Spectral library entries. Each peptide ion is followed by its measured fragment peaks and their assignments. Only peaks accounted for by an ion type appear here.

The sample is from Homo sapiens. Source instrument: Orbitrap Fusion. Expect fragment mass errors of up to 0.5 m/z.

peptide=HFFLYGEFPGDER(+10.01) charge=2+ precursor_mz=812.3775
136.05 ... 17 <immonium Y>; 167.05 ... 10 <y1-H2O>; 185.09 ... 37 <y1>; 257.04 ... 84 <a2>; 267.08 ... 13 <b2-H2O>;
285.14 ... 100 <b2>; 314.15 ... 92 <y2>; 414.16 ... 65 <b3-H2O>; 415.17 ... 15 <b3-H2O+i>; 429.35 ... 6 <y3>;
432.15 ... 32 <b3>; 433.13 ... 9 <b3+i>; 517.29 ... 10 <a4>; 545.26 ... 19 <b4>; 546.21 ... 7 <b4+i>;
565.27 ... 20 <y5-H2O>; 583.23 ... 20 <y5>; 584.16 ... 6 <y5+i>; 680.34 ... 6 <a5>; 712.33 ... 9 <y6-H2O>;
730.31 ... 22 <y6>; 731.26 ... 7 <y6+i>; 803.54 ... 7 <precursor-H2O²⁺>; 859.32 ... 11 <y7>; 916.36 ... 43 <y8>;
917.29 ... 20 <y8+i>; 1079.40 ... 58 <y9>; 1080.47 ... 30 <y9+i>; 1192.54 ... 41 <y10>; 1193.47 ... 31 <y10+i>;
1339.56 ... 89 <y11>; 1340.54 ... 64 <y11+i>; 1486.61 ... 27 <y12>; 1487.61 ... 23 <y12+i>
Chance of being right: 99%

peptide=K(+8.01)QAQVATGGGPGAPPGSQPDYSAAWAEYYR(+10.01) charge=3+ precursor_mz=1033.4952
185.17 ... 6 <y1>; 356.19 ... 5 <y5²⁺>; 449.26 ... 8 <y6²⁺>; 511.24 ... 5 <y3>; 530.80 ... 3 <b12²⁺>;
563.28 ... 4 <b5>; 634.45 ... 5 <b6>; 640.30 ... 3 <y4>; 711.35 ... 5 <y5>; 751.48 ... 3 <y12²⁺>;
897.43 ... 8 <y6>; 898.46 ... 4 <y6+i>; 906.44 ... 7 <b10>; 907.46 ... 3 <b10+i>; 936.10 ... 10 <y16²⁺>;
968.44 ... 8 <y7>; 975.70 ... 8 <y17-H2O²⁺>; 984.62 ... 100 <y17²⁺>; 1039.48 ... 7 <y8>; 1040.48 ... 4 <y8+i>;
1042.55 ... 3 <b12-H2O>; 1060.57 ... 3 <b12>; 1061.53 ... 3 <b12+i>; 1103.56 ... 7 <a13>; 1113.51 ... 6 <b13-H2O>;
1114.48 ... 7 <b13-NH3>; 1115.43 ... 4 <b13-NH3+i>; 1126.47 ... 9 <y9>; 1127.48 ... 7 <y9+i>; 1131.57 ... 36 <b13>;
1132.55 ... 23 <b13+i>; 1289.55 ... 10 <y10>; 1290.50 ... 8 <y10+i>; 1404.54 ... 3 <y11>; 1501.57 ... 32 <y12>;
1502.53 ... 32 <y12+i>; 1870.70 ... 3 <y16>; 1871.66 ... 4 <y16+i>
Chance of being right: 99%

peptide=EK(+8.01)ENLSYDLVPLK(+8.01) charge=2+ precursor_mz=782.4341
136.12 ... 7 <immonium Y>; 137.11 ... 57 <y1-H2O>; 155.14 ... 25 <y1>; 248.09 ... 26 <b2-H2O>; 266.06 ... 6 <b2>;
268.25 ... 13 <y2>; 365.24 ... 100 <y3>; 366.20 ... 13 <y3+i>; 377.15 ... 6 <b3-H2O>; 395.20 ... 8 <b3>;
464.27 ... 10 <y4>; 491.21 ... 7 <b4-H2O>; 577.34 ... 10 <y5>; 604.30 ... 6 <b5-H2O>; 674.35 ... 4 <y6-H2O>;
855.48 ... 10 <y7>; 942.50 ... 21 <y8>; 943.50 ... 9 <y8+i>; 987.42 ... 7 <b8>; 1055.59 ... 7 <y9>;
1082.48 ... 7 <b9-H2O>; 1100.47 ... 7 <b9>; 1169.59 ... 7 <y10>; 1181.50 ... 5 <b10-H2O>; 1199.55 ... 7 <b10>;
1200.56 ... 5 <b10+i>; 1281.58 ... 4 <y11-NH3>; 1298.65 ... 10 <y11>; 1299.66 ... 5 <y11+i>
Chance of being right: 99%

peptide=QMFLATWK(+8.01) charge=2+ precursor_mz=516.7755
101.13 ... 3 <a1>; 120.11 ... 100 <immonium F>; 137.11 ... 14 <y1-H2O>; 155.11 ... 12 <y1>; 159.09 ... 15 <immonium W>;
242.07 ... 8 <b2-H2O>; 260.11 ... 5 <b2>; 324.16 ... 3 <y2-NH3>; 341.15 ... 16 <y2>; 389.17 ... 5 <b3-H2O>;
390.11 ... 6 <b3-NH3>; 442.23 ... 9 <y3>; 495.27 ... 4 <y4-H2O>; 502.25 ... 4 <b4-H2O>; 507.92 ... 9 <precursor-H2O²⁺>;
513.27 ... 16 <y4>; 514.23 ... 3 <y4+i>; 573.29 ... 4 <b5-H2O>; 626.32 ... 9 <y5>; 627.26 ... 3 <y5+i>;
756.42 ... 7 <y6-NH3>; 757.38 ... 3 <y6-NH3+i>; 773.48 ... 10 <y6>; 774.40 ... 4 <y6+i>
Chance of being right: 99%